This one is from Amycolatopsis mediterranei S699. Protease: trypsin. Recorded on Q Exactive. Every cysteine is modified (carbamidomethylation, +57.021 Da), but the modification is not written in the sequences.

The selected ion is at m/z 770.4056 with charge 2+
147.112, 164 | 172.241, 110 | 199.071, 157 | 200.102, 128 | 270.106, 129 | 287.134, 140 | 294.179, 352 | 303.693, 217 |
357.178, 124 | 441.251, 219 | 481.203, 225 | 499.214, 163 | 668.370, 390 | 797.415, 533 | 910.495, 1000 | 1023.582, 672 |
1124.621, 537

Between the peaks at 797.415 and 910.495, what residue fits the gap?
The difference is 113.080, which corresponds to leucine or isoleucine (L/I), residue mass 113.084.

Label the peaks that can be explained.
147.11 y(1) +K | 294.18 y(2) +F | 441.25 y(3) +F | 668.37 y(5) +NL | 797.42 y(6) +E | 910.50 y(7) +L | 1023.58 y(8) +L | 1124.62 y(9) +T | 199.07 b(2)-H2O | 270.11 b(3)-H2O | 499.21 b(5)-H2O | 200.10 internal-AQ | 287.13 internal-SAQ

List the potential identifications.
ESAQTLLENLFFK
P(correct): 99%
Alternative assignments: nothing close